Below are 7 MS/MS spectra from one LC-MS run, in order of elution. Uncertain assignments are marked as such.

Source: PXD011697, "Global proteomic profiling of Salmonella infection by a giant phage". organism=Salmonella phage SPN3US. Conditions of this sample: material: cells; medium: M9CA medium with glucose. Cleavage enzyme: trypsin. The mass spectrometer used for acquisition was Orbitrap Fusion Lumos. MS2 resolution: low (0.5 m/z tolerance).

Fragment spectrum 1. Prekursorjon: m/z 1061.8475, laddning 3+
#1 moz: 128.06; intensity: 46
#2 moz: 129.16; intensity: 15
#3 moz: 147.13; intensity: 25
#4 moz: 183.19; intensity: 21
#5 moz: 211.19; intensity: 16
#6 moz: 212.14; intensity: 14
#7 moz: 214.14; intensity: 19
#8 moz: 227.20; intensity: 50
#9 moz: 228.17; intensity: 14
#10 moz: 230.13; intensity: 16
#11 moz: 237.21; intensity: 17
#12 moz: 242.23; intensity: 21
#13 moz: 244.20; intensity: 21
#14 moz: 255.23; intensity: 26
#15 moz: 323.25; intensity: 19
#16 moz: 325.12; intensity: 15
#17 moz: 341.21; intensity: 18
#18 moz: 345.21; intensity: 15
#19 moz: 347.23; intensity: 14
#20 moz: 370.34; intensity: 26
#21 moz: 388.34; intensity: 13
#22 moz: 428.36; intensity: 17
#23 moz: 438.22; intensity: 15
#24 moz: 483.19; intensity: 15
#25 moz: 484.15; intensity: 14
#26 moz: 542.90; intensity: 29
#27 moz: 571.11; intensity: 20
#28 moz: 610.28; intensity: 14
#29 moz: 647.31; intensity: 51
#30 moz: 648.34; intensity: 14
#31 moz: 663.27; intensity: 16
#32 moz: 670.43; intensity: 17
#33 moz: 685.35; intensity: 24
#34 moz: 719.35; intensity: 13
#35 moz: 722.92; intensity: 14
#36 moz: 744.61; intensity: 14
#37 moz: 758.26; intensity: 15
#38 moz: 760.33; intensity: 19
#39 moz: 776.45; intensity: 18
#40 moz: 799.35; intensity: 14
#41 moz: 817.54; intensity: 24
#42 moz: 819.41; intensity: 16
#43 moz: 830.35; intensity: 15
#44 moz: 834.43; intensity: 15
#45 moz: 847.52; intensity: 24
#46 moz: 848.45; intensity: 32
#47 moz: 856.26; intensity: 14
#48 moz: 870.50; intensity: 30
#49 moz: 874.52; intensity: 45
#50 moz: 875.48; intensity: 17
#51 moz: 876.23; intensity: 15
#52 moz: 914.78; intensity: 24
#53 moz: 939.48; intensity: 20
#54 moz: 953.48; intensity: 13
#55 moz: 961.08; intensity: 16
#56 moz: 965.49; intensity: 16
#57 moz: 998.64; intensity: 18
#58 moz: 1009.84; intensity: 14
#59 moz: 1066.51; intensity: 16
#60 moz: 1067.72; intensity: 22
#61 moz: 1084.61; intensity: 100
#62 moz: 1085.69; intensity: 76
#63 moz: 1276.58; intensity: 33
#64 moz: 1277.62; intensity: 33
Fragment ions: 147.13 y1 +K, 347.23 y3 +TV, 647.31 y6 +GNE, 760.33 y7 +L, 817.54 y8 +G, 874.52 y9 +G, 1084.61 y11 +PL, 542.90 y11++, 255.23 b2 +(+42.01)-IV, 370.34 b3 +D, 571.11 b5 +SN, 685.35 b6 +N, 799.35 b7 +N, 870.50 b8 +A, 998.64 b9 +Q, 237.21 b2-H2O, 128.06 a1, 227.20 a2, 648.34 y6 13C, 875.48 y9 13C, 1085.69 y11 13C
Match: (+42.01)-IVDSNNNAQQNNTQTQDTAPLGGLGNETVK
Certainty: 40%

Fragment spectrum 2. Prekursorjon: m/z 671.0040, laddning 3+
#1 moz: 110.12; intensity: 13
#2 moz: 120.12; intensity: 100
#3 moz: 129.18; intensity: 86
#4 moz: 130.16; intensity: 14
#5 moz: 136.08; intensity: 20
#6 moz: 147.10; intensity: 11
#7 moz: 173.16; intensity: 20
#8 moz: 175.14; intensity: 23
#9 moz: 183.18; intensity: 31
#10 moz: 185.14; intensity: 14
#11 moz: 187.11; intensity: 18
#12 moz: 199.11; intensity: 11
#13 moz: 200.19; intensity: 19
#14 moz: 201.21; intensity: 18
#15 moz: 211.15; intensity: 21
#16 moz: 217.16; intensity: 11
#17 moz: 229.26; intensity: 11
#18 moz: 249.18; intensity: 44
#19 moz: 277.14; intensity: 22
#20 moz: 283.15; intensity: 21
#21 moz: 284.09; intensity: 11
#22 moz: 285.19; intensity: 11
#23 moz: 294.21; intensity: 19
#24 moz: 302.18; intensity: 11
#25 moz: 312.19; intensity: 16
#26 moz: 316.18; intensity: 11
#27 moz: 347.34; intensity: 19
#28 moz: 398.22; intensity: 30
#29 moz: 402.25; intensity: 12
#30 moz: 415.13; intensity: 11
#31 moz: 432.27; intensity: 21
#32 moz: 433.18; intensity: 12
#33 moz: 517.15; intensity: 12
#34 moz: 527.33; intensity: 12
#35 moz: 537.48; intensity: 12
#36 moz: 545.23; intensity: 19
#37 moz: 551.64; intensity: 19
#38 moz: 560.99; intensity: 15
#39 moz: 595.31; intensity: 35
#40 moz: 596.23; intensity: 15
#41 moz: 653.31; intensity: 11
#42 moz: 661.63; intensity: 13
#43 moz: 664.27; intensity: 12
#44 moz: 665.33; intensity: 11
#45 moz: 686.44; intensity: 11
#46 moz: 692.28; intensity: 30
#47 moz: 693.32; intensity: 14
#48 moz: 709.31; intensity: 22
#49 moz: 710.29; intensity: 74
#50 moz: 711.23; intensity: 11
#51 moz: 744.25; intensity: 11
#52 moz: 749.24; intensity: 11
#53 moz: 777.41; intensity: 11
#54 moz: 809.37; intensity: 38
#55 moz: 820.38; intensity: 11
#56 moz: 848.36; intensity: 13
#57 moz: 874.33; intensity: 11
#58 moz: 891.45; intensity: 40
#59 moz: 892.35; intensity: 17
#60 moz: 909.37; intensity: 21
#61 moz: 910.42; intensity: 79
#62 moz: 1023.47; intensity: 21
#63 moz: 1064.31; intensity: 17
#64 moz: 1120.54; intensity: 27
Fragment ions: 175.14 y1 +R, 432.27 y3 +QE, 595.31 y4 +Y, 710.29 y5 +N(+0.98), 809.37 y6 +V, 910.42 y7 +T, 1023.47 y8 +L, 1120.54 y9 +P, 560.99 y9++, 200.19 b2 +AK, 891.45 b8, 692.28 y5-H2O, 183.18 b2-NH3, 120.12 immonium F, 136.08 immonium Y, 596.23 y4 13C, 711.23 y5 13C, 892.35 b8 13C
Match: AKPGQDFFPLTVN(+0.98)YQER
Certainty: 80%
Could also be: AKPGQDFFPLTVNYQ(+0.98)ER (prob. 15%)
Too few site-determining ions to place the modification firmly.

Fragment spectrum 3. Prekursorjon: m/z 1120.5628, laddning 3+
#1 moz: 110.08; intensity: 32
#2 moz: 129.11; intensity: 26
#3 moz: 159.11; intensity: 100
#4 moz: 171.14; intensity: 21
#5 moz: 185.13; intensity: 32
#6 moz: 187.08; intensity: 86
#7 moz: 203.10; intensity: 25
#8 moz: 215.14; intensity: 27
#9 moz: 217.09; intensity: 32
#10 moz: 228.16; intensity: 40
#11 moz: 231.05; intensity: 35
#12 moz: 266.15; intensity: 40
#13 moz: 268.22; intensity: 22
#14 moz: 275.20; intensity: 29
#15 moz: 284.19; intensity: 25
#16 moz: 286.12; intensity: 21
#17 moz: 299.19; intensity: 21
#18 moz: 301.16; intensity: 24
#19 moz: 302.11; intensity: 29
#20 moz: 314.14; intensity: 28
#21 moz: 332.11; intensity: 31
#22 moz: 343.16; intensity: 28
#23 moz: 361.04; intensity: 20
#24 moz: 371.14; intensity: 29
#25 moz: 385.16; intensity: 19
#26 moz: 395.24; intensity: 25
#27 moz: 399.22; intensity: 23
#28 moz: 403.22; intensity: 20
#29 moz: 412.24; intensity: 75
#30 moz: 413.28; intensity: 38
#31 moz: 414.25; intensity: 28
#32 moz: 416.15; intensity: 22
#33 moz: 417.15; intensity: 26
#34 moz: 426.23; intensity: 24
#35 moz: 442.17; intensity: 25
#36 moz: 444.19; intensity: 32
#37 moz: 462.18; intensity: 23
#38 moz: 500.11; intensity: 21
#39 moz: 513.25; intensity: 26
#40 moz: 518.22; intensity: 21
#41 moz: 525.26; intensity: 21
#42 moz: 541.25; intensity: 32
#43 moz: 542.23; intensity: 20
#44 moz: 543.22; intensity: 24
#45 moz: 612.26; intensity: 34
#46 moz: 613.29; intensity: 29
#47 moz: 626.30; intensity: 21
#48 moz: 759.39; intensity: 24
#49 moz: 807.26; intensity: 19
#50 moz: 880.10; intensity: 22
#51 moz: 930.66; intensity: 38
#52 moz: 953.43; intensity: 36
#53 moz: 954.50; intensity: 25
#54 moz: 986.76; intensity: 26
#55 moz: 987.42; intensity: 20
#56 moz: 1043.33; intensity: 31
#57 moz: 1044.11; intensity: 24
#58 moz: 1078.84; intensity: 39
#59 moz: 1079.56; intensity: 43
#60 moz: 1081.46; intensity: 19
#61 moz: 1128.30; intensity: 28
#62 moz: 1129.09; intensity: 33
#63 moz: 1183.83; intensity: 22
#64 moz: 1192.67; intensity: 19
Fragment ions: 275.20 y2 +KK, 412.24 y3 +H, 541.25 y4 +E, 612.26 y5 +A, 759.39 y6 +F, 953.43 y8 +GH, 1081.46 y9 +Q, 986.76 y17++, 1043.33 y18++ +L, 1078.84 y19++ +A, 1128.30 y20++ +V, 187.08 b2 +DA, 302.11 b3 +N(+0.98), 417.15 b4 +D, 518.22 b5 +T, 129.11 y1-H2O, 395.24 y3-NH3, 500.11 b5-H2O, 159.11 a2, 110.08 immonium H, 954.50 y8 13C
Match: DAN(+0.98)DTGSTDVQVALLTAQINHLQGHFAEHKK
Certainty: 40%
Could also be: DANDTGSTDVQVALLTAQIN(+0.98)HLQGHFAEHKK (prob. 35%); DANDTGSTDVQVALLTAQ(+0.98)INHLQGHFAEHKK (prob. 15%)
Too few site-determining ions to place the modification firmly.

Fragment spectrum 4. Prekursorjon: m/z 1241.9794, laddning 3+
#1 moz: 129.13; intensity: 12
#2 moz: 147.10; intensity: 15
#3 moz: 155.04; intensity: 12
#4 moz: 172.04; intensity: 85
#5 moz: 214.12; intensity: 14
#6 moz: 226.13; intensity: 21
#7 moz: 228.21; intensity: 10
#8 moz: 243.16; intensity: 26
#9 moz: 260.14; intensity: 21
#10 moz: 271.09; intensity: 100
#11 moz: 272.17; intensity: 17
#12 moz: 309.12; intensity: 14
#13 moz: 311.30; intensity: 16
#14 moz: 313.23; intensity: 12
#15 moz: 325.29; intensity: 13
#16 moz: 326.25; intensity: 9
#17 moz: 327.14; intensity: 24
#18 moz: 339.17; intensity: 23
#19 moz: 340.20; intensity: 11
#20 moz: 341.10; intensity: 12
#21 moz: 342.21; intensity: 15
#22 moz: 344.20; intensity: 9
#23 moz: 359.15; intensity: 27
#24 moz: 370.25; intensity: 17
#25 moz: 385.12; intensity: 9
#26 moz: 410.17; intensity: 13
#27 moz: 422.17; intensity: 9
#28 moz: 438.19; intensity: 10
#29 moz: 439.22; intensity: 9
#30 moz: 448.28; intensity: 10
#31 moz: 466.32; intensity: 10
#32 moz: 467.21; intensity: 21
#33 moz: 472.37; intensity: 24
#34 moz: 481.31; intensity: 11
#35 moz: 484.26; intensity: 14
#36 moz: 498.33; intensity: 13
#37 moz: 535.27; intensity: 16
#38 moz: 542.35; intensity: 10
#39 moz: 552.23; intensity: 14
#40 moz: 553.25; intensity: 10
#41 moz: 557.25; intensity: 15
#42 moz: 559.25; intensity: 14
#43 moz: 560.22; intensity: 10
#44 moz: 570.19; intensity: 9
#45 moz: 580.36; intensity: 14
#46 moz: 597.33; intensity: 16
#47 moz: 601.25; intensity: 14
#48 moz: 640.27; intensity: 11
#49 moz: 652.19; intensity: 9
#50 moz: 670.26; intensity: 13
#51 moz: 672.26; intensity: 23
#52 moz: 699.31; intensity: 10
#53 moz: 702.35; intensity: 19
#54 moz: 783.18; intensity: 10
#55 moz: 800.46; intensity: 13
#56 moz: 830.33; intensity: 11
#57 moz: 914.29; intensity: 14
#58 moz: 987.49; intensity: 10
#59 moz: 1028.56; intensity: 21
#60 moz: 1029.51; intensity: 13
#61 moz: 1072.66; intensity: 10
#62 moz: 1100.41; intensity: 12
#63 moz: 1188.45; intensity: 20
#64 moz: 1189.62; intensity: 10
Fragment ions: 147.10 y1 +K, 260.14 y2 +L, 359.15 y3 +V, 472.37 y4 +I, 601.25 y5 +E, 1028.56 y9, 1188.45 y10 +C(+57.02), 172.04 b2 +GN, 271.09 b3 +V, 370.25 b4 +V, 484.26 b5 +N, 597.33 b6 +L, 155.04 b2-NH3, 467.21 b5-NH3, 243.16 y2-NH3 or a3, 342.21 y3-NH3 or a4, 466.32 y8++ or b5-H2O, 702.35 y6 or b14++, 830.33 y7 or y15++, 1029.51 y9 13C
Match: GNVVNLS(-18.01)LGFSHPVDHQLPAGITAEC(+57.02)PTQTEIVLK
Certainty: 15%
Could also be: GNVVNLSLGFS(-18.01)HPVDHQLPAGITAEC(+57.02)PTQTEIVLK (prob. 15%); GNVVNLSLGFSHPVD(-18.01)HQLPAGITAEC(+57.02)PTQTEIVLK (prob. 5%)
Too few site-determining ions to place the modification firmly.

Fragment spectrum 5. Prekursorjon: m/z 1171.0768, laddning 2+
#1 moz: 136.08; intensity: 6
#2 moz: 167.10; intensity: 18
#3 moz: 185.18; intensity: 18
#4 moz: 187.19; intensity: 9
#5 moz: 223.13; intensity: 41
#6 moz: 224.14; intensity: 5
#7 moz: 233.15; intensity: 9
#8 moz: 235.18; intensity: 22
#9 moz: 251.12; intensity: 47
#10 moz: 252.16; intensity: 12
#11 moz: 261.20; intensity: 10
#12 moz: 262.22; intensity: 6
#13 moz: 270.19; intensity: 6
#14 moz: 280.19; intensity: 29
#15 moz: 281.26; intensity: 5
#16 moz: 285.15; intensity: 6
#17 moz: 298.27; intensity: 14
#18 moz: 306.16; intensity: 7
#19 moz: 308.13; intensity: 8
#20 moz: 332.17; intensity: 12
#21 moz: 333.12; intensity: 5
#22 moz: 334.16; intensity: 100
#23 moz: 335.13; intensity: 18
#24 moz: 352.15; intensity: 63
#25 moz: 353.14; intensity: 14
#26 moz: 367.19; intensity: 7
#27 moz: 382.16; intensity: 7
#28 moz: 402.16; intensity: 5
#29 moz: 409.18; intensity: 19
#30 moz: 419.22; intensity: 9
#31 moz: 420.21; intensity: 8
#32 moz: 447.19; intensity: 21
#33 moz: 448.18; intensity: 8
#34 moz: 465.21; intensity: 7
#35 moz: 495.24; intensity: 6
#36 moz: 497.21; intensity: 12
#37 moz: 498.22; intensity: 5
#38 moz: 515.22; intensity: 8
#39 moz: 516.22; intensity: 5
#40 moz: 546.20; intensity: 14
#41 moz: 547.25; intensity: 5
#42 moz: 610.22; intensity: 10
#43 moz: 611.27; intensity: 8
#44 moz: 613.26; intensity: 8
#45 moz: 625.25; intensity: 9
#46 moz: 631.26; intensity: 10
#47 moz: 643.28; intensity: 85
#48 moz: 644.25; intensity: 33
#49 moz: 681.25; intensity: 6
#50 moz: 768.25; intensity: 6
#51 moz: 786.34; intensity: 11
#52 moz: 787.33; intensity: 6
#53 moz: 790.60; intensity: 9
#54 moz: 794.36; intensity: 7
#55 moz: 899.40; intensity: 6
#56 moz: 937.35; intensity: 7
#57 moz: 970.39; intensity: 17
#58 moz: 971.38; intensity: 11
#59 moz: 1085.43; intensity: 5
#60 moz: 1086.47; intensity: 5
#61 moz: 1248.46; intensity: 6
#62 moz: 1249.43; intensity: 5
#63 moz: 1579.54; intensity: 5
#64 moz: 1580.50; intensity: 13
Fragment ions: 409.18 y3 +FDK, 546.20 y4 +H, 643.28 y5 +P, 786.34 y6 +E(+14.02), 899.40 y7 +L, 970.39 y8 +A, 1085.43 y9 +D, 1248.46 y10 +Y, 790.60 y13++ +PYA, 251.12 b2 +SY, 352.15 b3 +T, 465.21 b4 +L, 768.25 y6-H2O, 233.15 b2-H2O, 334.16 b3-H2O, 447.19 b4-H2O, 631.26 b6-H2O, 223.13 a2, 625.25 y5-H2O or y10++, 136.08 immonium Y, 353.14 b3 13C, 448.18 b4-H2O 13C, 547.25 y4 13C, 644.25 y5 13C, 787.33 y6 13C, 971.38 y8 13C, 1249.43 y10 13C
Match: SYTLPSLPYAYDALE(+14.02)PHFDK
Certainty: 90%

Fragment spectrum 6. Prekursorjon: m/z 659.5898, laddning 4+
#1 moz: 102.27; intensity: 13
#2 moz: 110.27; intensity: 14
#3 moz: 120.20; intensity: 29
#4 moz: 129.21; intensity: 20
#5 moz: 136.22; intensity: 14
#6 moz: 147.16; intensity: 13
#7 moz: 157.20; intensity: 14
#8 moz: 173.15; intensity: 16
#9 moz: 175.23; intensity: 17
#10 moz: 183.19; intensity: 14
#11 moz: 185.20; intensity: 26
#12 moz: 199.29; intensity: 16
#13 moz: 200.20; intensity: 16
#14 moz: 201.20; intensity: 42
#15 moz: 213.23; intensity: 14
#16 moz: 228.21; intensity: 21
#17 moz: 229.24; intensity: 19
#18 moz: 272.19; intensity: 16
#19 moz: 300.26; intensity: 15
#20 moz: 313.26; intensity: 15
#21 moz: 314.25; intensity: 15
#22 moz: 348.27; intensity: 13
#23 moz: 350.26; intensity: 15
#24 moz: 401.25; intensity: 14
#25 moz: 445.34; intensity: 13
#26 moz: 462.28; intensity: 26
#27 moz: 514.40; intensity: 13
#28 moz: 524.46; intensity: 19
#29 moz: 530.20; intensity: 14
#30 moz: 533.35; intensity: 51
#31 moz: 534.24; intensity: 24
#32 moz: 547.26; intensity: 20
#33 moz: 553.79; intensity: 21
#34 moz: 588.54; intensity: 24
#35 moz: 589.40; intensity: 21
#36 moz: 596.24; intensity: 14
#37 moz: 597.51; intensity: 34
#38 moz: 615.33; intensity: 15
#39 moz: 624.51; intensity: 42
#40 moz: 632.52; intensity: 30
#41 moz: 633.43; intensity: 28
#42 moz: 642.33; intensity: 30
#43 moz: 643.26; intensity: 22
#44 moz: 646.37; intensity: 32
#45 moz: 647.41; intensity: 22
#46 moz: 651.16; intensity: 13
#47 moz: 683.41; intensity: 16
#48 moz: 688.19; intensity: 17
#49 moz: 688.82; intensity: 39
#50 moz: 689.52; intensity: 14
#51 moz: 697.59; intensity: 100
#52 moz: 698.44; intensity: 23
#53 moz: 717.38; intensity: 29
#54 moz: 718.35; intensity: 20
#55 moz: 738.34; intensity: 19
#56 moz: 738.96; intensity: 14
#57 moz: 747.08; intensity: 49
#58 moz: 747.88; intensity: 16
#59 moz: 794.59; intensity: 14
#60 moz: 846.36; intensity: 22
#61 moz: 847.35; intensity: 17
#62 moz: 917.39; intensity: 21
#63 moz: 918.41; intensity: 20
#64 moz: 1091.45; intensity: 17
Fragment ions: 147.16 y1 +K, 348.27 y3 +NS, 462.28 y4 +N, 533.35 y5 +A, 646.37 y6 +L, 717.38 y7 +A, 846.36 y8 +E, 917.39 y9 +A, 201.20 b2 +Q(+0.98)A, 597.51 b11++, 632.52 b12++ +A, 697.59 b13++ +E, 747.08 b14++ +V, 129.21 y1-H2O, 794.59 b15-H2O++, 173.15 a2, 110.27 immonium H, 534.24 y5 13C
Match: Q(+0.98)ALNNGHTVEQAEVLLAEALANNSK
Certainty: 60%
Could also be: QALNN(+0.98)GHTVEQAEVLLAEALANNSK (prob. 30%)
Too few site-determining ions to place the modification firmly.

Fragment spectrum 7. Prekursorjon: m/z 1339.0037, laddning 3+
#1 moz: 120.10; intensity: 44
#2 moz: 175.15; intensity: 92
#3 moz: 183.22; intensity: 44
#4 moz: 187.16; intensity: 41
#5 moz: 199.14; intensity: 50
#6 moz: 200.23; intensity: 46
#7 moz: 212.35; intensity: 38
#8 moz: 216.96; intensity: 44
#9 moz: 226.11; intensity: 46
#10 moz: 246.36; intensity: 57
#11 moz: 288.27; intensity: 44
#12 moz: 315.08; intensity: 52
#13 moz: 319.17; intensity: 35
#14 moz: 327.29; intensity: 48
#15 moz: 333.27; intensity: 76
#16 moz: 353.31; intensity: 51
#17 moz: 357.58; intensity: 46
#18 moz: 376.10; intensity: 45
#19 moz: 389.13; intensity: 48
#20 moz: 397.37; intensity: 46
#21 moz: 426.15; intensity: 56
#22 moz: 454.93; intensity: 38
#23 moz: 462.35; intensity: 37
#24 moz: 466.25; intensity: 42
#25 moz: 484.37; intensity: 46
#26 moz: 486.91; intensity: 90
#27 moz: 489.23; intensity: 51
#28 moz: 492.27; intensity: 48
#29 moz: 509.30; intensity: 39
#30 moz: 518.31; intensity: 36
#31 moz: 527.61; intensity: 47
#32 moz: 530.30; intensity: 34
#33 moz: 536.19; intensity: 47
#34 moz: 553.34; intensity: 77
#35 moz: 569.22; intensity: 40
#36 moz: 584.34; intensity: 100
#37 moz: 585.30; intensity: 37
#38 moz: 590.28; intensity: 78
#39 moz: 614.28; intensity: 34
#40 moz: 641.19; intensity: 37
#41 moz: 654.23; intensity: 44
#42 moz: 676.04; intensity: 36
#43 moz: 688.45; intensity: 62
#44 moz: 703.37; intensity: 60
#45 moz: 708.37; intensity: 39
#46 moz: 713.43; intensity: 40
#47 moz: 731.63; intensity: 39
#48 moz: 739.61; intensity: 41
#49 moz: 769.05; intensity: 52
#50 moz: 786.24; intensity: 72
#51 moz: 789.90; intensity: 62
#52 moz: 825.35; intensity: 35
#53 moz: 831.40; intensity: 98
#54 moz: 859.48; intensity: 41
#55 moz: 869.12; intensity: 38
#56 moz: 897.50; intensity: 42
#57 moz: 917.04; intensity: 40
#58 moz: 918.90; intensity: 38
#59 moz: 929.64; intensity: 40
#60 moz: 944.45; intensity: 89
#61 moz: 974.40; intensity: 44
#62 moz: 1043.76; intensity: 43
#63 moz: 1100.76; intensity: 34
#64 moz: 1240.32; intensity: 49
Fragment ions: 175.15 y1 +R, 333.27 y3 +AS, 489.23 y5 +GV, 590.28 y6 +T, 703.37 y7 +L, 831.40 y8 +Q, 944.45 y9 +I, 569.22 b7, 120.10 immonium F
Match: GGVLANGLNSFVSAVFNTFPNSC(+57.02)FGQNNGVIQLTGVASR isolated at M+1
Certainty: 35%
Could also be: GGVLANGLNSFVSAVFNTFPNSC(+57.02)FGQNN(+0.98)GVIQLTGVASR (prob. 15%); GGVLAN(+0.98)GLNSFVSAVFNTFPNSC(+57.02)FGQNNGVIQLTGVASR (prob. 15%); GGVLANGLN(+0.98)SFVSAVFNTFPNSC(+57.02)FGQNNGVIQLTGVASR (prob. 5%)
The extra dalton could be deamidation or an isotope peak.